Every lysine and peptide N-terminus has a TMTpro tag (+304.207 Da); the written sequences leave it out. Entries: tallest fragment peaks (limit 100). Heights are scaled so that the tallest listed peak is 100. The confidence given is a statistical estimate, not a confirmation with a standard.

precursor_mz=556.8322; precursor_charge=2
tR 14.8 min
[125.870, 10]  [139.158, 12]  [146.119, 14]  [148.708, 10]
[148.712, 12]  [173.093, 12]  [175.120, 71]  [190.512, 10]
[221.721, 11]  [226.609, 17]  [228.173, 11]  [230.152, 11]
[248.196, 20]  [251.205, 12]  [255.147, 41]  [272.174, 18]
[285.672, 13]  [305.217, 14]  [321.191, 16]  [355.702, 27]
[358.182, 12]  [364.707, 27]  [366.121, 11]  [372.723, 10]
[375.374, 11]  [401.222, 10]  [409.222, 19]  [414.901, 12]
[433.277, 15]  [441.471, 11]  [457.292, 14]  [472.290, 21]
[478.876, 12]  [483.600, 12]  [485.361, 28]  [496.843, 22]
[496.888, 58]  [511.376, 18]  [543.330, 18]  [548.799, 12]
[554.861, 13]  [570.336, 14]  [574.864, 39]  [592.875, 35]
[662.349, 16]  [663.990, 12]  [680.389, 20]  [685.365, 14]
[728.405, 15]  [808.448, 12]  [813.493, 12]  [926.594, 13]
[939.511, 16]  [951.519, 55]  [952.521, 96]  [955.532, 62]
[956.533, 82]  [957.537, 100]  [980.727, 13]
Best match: QHASLPR (99%)
Modified residues: only the fixed ones
Molecular formula: C42[13C]7H82N14[15N]2O13
Share of listed intensity explained: 24%
Bonds covered: 6 of 6
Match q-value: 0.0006
Protein's organism: Mus musculus
Neutral mass: 1111.650 Da
Order not fixed by the main ion series: none
Peaks accounted for: {"y1 +R": 175.12, "y2 +P": 272.17, "y4 +SL": 472.29, "y5 +A": 543.33, "y6 +H": 680.39, "b1 +Q": 433.28, "b2 +H": 570.34, "b4 +AS": 728.41, "b4++": 364.71, "y2-NH3": 255.15, "b4-H2O++": 355.70, "int(HASL)": 409.22, "whole tag": 305.22}

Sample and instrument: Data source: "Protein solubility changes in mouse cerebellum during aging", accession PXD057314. Sample origin: Mus musculus. Conditions of this sample: run type: fraction series; material: cerebellum; fraction: 54. Enzymatic digestion was performed using trypsin. The spectra come from Orbitrap Exploris 480, and fragmentation was by HCD.